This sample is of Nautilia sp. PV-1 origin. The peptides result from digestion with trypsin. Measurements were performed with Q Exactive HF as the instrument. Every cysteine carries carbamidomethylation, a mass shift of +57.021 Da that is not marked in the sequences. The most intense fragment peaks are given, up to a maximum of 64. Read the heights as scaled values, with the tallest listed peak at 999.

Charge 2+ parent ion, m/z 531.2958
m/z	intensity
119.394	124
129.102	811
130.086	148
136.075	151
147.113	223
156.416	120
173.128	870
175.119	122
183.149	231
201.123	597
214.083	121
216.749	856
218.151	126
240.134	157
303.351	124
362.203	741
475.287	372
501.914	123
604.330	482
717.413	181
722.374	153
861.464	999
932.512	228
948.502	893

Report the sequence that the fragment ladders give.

A precursor at m/z 531.2958 with charge 2+ means a neutral mass of 1060.577 Da.

In the y series, reading runs from the C-terminus and begins at water plus a proton (19.018):
y1 147.113: +128.095 = K
y2 218.151: +71.038 = A
y4 362.203: +144.052 = possibly G + S (order not shown)
y5 475.287: +113.084 = L/I
y6 604.330: +129.043 = E
y7 717.413: +113.083 = L/I
y9 861.464: +144.051 = possibly G + S (order not shown)
y10 948.502: +87.038 = S
Subtract the last y ion from the whole peptide (MH+): 113.08 = L/I

These singly charged ions give only part of the sequence: LS<gap 144.051>LEL<gap 144.052>AK. Mass does not tell L from I, so L stands for either.

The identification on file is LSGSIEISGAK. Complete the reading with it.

144.051 Da is GS, whose residues add up to 144.053.
144.052 Da is SG, whose residues add up to 144.053.
Its calculated mass is 1060.576 Da, and the precursor gives 1060.577.

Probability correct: 99%
Fragment matches:
129.102	y1-H2O
130.086	y1-NH3
147.113	y1
173.128	a2
201.123	b2
218.151	y2
240.134	b3-H2O
362.203	y4
475.287	y5
604.330	y6
717.413	y7
861.464	y9
948.502	y10